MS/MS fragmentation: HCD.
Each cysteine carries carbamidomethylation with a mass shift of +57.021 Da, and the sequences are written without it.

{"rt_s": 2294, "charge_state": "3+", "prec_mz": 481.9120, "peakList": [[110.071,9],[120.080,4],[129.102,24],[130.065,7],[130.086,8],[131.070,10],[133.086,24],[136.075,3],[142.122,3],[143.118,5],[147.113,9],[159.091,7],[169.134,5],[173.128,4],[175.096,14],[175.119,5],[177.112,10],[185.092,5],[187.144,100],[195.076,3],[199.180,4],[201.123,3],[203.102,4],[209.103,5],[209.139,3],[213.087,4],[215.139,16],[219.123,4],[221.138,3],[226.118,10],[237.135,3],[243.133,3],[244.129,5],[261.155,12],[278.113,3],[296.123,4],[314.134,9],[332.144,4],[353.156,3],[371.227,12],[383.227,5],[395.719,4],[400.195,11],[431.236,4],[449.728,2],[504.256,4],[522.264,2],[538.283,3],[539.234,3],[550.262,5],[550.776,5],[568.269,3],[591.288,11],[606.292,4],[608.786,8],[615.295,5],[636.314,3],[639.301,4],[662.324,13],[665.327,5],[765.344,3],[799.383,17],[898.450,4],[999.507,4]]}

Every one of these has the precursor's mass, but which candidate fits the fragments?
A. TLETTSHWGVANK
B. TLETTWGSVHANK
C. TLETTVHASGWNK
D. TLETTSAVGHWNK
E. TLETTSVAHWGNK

Option C, TLETTVHASGWNK. Matching the b and y ions to the spectrum gives 8 for A, 8 for B, 13 for C, 8 for D and 9 for E.

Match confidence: 0.99
Assigned peaks: 147.113: y1; 261.155: y2; 504.256: y4; 591.288: y5; 662.324: y6; 799.383: y7; 400.195: y7++; 898.450: y8; 449.728: y8++; 999.507: y9; 550.776: y10++; 615.295: y11++; 215.139: b2; 129.102: y1-H2O; 130.086: y1-NH3; 244.129: y2-NH3; 606.292: y11-H2O++; 187.144: a2; 173.128: TV-CO internal; 185.092: TT-H2O internal; 201.123: TV internal; 203.102: TT internal; 209.103: HA internal; 209.139: VH-CO internal; 237.135: VH internal; 243.133: LE internal; 314.134: ETT-H2O internal; 332.144: ETT internal; 353.156: HASG internal; 110.071: immonium H; 159.091: immonium W